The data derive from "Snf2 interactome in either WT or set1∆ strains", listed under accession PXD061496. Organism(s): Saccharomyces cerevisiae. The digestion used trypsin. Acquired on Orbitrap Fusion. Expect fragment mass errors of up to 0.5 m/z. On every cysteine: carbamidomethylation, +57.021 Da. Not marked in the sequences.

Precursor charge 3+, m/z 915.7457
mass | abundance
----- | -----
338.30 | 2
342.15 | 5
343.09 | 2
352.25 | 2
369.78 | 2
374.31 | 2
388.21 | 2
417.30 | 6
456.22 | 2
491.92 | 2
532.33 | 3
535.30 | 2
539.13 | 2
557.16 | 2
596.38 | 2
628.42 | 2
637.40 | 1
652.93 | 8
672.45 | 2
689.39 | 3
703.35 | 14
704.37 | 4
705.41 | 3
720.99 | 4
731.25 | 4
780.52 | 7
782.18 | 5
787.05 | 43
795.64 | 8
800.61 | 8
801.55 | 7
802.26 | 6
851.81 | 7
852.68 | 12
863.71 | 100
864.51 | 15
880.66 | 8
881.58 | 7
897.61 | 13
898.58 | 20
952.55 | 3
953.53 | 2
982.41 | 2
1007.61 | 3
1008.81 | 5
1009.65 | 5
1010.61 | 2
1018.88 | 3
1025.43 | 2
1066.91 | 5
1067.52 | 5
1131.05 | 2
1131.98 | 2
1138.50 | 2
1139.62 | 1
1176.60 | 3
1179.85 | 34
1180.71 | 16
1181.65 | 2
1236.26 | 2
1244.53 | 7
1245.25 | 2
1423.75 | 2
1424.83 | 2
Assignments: y6 703.35, y10 1176.60, y11^2 652.93, y14^2 795.64, y15^2 851.81, y20^2 1131.05, y21^2 1179.85, y21^3 787.05, b9-18 1025.43, b10-18 1138.50, y6+i 704.37, b10-18+i 1139.62
Peptide call: EEEPEN(+0.98)NTVIEGVKEESQPDENTK
Reliability: unlikely, 35%
Alternatives: EEEPENN(+0.98)TVIEGVKEESQPDENTK [unlikely, 30%]; EEEPENNTVIEGVKEESQ(+0.98)PDENTK [unlikely, 5%]; something else [unlikely, 30%]
Same sequence; the site is what is uncertain.
Observed mass: 2744.215 Da